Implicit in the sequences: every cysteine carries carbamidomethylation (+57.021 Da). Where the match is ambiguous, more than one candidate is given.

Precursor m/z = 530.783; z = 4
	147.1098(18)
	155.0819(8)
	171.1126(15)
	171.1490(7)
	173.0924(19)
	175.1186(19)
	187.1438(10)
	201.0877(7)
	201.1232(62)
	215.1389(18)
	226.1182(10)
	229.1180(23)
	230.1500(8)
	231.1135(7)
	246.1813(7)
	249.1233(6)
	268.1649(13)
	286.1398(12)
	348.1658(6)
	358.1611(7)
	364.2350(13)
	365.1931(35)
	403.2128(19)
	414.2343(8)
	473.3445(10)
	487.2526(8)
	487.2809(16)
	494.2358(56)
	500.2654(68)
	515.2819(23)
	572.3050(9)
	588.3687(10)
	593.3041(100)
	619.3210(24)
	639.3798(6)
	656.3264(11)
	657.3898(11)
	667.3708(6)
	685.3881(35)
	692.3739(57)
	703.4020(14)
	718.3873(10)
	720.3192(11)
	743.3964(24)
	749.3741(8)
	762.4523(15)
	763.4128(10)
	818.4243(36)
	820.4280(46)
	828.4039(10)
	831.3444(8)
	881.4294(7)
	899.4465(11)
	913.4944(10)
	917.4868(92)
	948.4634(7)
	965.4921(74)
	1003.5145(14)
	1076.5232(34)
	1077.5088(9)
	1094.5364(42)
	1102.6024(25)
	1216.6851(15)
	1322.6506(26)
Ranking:
  AVTKDGIIDIEFDDDKVVK | confident, 99%
Monoisotopic mass: 2119.1049 Da
Intensity explained: 31%
Bond coverage: 13 of 18
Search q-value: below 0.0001
From protein: Proteasome subunit beta (SMACR_04055, A0A8S8ZZJ0)
Neutral mass: 2119.103 Da
Order not shown by the fragments: A1-V2, T3-D5, K16-V17, V18-K19
Peak assignments:
	147.1098(18) none
	155.0819(8) none
	171.1126(15) b2+
	171.1490(7) none
	173.0924(19) none
	175.1186(19) none
	187.1438(10) none
	201.0877(7) none
	201.1232(62) none
	215.1389(18) none
	226.1182(10) none
	229.1180(23) none
	230.1500(8) none
	231.1135(7) none
	246.1813(7) y2+
	249.1233(6) none
	268.1649(13) none
	286.1398(12) DGI internal
	348.1658(6) none
	358.1611(7) DIE internal
	364.2350(13) none
	365.1931(35) none
	403.2128(19) y10+++
	414.2343(8) KDGI internal
	473.3445(10) y4+
	487.2526(8) none
	487.2809(16) none
	494.2358(56) none
	500.2654(68) none
	515.2819(23) b5+
	572.3050(9) b6+
	588.3687(10) y5+
	593.3041(100) none
	619.3210(24) none
	639.3798(6) none
	656.3264(11) none
	657.3898(11) a7+
	667.3708(6) b7-H2O+
	685.3881(35) b7+
	692.3739(57) none
	703.4020(14) y6+
	718.3873(10) none
	720.3192(11) none
	743.3964(24) none
	749.3741(8) none
	762.4523(15) none
	763.4128(10) none
	818.4243(36) y7+
	820.4280(46) none
	828.4039(10) none
	831.3444(8) none
	881.4294(7) none
	899.4465(11) none
	913.4944(10) b9+
	917.4868(92) none
	948.4634(7) y8-NH3+
	965.4921(74) y8+
	1003.5145(14) none
	1076.5232(34) y9-H2O+
	1077.5088(9) y9-NH3+
	1094.5364(42) y9+
	1102.6024(25) none
	1216.6851(15) none
	1322.6506(26) y11+

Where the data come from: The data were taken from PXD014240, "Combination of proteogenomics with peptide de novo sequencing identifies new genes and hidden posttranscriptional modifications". Organism of origin: Sordaria macrospora. Experimental condition: strain: R19027 (wild type); genotype: wild type; genome: PRJNA391581; material: mycelium; time: 7 days; medium: BMM liquid medium; method: trypsin digestion, pH 8. The sample was digested using trypsin.